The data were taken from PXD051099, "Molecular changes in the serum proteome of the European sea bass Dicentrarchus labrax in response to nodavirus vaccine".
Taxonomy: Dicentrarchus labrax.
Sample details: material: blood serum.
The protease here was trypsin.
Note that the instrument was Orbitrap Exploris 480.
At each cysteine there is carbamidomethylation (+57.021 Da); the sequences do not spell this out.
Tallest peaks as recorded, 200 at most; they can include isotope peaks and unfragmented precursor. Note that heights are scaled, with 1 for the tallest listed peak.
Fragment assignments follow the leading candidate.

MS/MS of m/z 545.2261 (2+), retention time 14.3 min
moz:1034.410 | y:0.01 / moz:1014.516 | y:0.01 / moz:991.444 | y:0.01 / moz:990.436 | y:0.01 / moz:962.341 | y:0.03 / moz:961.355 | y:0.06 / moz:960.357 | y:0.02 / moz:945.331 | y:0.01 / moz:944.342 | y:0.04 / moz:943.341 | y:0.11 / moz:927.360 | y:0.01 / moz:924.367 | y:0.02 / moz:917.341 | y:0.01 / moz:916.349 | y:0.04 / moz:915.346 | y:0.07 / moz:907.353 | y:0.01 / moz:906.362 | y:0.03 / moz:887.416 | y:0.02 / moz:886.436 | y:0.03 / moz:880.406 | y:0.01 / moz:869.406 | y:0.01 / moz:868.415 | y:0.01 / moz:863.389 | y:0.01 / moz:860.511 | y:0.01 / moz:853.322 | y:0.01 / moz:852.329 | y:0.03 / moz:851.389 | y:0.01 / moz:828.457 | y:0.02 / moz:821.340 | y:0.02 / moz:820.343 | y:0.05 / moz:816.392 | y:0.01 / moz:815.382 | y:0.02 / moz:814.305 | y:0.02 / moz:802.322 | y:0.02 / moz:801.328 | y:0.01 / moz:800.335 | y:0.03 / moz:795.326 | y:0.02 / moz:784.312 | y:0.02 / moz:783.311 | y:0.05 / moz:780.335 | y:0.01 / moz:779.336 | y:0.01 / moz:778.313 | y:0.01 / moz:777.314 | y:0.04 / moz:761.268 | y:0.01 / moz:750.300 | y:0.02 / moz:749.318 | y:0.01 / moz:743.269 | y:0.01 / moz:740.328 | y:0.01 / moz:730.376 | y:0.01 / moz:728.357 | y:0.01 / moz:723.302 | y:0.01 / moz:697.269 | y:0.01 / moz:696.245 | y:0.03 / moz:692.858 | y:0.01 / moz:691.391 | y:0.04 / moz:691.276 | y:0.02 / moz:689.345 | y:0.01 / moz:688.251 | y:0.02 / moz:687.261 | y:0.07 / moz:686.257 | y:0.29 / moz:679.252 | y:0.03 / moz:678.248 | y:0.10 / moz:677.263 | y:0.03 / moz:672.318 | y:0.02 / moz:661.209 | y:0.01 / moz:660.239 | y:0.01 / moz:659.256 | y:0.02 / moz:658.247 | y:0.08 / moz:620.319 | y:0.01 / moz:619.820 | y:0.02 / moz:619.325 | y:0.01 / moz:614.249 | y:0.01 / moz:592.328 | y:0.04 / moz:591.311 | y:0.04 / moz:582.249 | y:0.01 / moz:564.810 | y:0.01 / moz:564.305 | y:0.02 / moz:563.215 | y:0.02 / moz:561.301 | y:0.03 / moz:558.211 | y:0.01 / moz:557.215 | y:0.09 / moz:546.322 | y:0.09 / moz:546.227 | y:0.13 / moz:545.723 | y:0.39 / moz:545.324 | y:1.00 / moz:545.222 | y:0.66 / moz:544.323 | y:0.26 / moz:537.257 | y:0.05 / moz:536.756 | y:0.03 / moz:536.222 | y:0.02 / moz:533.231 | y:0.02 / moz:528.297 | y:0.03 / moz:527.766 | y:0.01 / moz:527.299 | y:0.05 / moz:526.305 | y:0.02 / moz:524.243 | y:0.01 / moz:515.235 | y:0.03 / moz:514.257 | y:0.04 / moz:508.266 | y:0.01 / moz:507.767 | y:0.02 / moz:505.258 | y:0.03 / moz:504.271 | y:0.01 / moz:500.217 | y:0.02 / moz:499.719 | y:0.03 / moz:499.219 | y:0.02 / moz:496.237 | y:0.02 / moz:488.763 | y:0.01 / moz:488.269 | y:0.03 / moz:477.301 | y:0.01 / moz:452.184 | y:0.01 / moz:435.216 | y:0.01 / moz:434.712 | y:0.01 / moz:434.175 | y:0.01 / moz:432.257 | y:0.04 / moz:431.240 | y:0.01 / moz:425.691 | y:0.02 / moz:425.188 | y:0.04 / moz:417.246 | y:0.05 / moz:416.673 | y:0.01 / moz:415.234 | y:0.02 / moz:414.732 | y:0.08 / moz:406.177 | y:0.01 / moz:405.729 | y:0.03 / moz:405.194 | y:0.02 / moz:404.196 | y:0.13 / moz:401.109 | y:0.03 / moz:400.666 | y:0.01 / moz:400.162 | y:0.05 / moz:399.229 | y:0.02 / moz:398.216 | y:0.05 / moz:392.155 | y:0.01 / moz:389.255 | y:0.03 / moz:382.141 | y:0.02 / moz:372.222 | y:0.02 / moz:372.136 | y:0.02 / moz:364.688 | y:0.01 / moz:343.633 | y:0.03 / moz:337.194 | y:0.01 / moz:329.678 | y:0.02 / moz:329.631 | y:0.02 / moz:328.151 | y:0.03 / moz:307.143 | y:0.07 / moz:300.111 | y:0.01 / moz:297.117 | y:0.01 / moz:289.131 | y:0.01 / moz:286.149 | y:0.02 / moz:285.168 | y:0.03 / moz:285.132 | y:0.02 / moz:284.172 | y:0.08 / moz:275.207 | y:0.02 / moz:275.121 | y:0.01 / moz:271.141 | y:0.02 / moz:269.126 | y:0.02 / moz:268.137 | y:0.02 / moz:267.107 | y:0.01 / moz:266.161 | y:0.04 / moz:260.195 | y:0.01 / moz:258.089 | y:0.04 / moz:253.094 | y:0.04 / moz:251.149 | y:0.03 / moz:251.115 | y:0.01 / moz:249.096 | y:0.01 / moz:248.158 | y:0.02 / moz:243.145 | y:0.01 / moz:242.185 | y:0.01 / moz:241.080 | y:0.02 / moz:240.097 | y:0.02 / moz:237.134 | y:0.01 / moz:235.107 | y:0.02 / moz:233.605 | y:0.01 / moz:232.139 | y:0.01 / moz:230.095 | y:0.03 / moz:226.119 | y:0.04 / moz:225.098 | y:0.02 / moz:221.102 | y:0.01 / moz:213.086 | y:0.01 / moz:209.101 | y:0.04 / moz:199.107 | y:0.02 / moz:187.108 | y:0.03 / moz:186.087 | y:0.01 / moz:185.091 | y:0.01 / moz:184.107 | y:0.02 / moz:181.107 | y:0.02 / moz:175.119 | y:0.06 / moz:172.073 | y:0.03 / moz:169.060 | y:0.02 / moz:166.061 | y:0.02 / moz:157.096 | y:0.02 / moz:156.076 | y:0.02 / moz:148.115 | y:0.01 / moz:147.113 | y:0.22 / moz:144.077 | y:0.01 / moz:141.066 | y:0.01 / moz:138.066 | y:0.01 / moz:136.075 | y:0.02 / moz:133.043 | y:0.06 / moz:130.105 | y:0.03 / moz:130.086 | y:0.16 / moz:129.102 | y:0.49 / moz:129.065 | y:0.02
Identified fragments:
147.11	y1+
307.14	y2+
404.20	y3+
533.23	y4+
689.35	y5+
425.19	y6++
241.08	b2+
401.11	b3+
557.22	b4+
686.26	b5+
343.63	b5++
783.31	b6+
392.16	b6++
943.34	b7+
129.10	y1-H2O+
130.09	y1-NH3+
289.13	y2-H2O+
515.24	y4-H2O+
672.32	y5-NH3+
416.67	y6-NH3++
213.09	a2+
915.35	a7+
536.22	precursor-H2O++
133.04	imm. C(cam)
130.11	y1-H2O+ 13C
148.12	y1+ 13C
425.69	y6++ 13C
687.26	b5+ 13C
784.31	b6+ 13C
916.35	a7+ 13C
944.34	b7+ 13C
Candidate peptides:
  (pyro)-QECREPCK (confidence 99%)
Bond coverage: 6 of 7
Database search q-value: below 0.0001
Protein: Fibrinogen beta chain (fgb, A0A8C4DSN1)
Protein's organism: Dicentrarchus labrax